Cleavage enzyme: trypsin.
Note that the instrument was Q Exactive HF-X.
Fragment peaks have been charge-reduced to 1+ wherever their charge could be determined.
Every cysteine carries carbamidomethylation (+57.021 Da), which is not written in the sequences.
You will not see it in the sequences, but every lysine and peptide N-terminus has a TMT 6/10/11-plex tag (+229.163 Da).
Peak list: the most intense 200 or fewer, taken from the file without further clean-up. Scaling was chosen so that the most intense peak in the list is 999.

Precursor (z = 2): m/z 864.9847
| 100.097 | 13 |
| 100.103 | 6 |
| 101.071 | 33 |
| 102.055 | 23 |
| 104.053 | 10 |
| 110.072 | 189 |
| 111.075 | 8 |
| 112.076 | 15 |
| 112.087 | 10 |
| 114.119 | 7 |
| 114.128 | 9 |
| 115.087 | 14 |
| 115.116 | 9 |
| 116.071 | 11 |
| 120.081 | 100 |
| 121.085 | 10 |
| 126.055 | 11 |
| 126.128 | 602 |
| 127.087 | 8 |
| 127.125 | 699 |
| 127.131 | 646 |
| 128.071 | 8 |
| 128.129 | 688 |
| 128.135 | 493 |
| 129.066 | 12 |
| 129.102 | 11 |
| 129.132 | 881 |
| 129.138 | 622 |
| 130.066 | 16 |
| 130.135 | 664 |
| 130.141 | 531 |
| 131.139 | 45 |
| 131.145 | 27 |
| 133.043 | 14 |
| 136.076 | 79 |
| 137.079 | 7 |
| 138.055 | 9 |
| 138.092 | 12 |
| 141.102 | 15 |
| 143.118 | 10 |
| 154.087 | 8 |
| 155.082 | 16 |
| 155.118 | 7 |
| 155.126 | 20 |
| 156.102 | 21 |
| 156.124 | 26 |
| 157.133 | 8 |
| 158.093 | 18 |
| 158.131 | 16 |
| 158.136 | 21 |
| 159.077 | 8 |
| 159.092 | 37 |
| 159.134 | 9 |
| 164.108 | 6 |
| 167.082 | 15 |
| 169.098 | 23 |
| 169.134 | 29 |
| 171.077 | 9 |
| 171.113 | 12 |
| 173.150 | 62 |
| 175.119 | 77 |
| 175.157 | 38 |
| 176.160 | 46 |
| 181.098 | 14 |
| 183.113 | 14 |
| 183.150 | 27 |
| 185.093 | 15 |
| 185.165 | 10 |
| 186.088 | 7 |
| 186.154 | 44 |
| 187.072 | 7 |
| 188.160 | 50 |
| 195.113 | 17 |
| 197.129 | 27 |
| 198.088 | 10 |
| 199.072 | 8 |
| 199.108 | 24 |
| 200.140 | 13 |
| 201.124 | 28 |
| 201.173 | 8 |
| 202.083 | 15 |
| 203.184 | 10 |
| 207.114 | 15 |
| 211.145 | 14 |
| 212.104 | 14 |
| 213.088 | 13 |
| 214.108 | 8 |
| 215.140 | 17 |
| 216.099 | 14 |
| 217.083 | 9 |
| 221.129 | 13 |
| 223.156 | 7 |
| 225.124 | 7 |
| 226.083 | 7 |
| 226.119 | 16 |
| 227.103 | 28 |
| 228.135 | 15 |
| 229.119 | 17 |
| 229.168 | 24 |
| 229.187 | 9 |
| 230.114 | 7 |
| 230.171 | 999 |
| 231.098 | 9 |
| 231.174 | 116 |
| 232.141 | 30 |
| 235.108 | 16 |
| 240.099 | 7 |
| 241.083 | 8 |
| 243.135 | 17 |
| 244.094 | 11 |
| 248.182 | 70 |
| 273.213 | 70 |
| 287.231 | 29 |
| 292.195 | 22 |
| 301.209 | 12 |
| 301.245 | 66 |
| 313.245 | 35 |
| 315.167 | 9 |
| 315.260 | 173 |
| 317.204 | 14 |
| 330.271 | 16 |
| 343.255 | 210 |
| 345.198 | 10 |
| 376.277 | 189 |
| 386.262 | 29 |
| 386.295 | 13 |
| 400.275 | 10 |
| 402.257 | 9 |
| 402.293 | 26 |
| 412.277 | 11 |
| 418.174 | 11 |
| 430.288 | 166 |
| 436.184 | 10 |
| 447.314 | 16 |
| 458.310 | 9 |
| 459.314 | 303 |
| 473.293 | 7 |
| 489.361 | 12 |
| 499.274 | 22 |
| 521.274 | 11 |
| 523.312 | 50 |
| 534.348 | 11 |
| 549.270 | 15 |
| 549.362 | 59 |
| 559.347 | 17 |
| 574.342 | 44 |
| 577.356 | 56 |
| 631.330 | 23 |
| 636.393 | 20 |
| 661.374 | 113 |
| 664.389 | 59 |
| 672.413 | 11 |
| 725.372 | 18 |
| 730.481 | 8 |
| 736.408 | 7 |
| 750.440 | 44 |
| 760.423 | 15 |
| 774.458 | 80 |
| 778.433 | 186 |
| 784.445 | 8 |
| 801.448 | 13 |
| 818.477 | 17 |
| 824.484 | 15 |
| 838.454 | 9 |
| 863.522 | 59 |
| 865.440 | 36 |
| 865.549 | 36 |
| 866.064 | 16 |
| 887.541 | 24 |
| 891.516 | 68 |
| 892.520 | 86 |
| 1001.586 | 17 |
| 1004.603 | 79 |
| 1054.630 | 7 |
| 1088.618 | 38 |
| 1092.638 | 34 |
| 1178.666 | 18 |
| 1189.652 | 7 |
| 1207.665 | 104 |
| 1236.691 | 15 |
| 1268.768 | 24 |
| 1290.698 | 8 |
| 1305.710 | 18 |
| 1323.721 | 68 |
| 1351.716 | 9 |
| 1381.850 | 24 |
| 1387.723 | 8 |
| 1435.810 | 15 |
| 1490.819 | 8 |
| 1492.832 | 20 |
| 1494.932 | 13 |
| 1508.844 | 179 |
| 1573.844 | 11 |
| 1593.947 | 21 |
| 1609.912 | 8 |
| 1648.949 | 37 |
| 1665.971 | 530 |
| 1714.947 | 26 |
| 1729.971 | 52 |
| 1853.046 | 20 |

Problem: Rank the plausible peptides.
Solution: ISFSNIISDM[+15.9949]K
Reliability: very strong, 99%

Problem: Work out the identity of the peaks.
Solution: 376.28: y1 | 523.31: y2 | 725.37: y4 | 838.45: y5 | 343.26: b1 | 430.29: b2 | 577.36: b3 | 664.39: b4 | 778.43: b5 | 891.52: b6 | 1004.60: b7 | 459.31: y2-CH4SO | 574.34: y3-CH4SO | 661.37: y4-CH4SO | 774.46: y5-CH4SO | 887.54: y6-CH4SO | 1001.59: y7-CH4SO | 1088.62: y8-CH4SO | 412.28: b2-H2O | 559.35: b3-H2O | 760.42: b5-H2O | 315.26: a1 | 402.29: a2 | 549.36: a3 | 636.39: a4 | 750.44: a5 | 863.52: a6 | 315.17: int SNI | 436.18: int SFSN | 104.05: immonium M | 120.08: immonium F | 230.17: whole tag | 126.13: reporter | 127.13: reporter | 127.13: reporter | 128.13: reporter | 128.14: reporter | 129.13: reporter | 129.14: reporter | 130.14: reporter | 130.14: reporter | 131.14: reporter | 131.15: reporter | 121.09: immonium F isotope | 231.17: whole tag isotope

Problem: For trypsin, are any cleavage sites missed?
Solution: None were missed.

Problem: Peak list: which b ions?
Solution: b1, b2, b3, b4, b5, b6 and b7.

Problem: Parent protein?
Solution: Small ribosomal subunit protein mS31 (MRPS31, Q92665), residues 199 to 209.

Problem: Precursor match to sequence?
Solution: Using the theoretical m/z of 864.9840, one obtains an error of +0.9 ppm.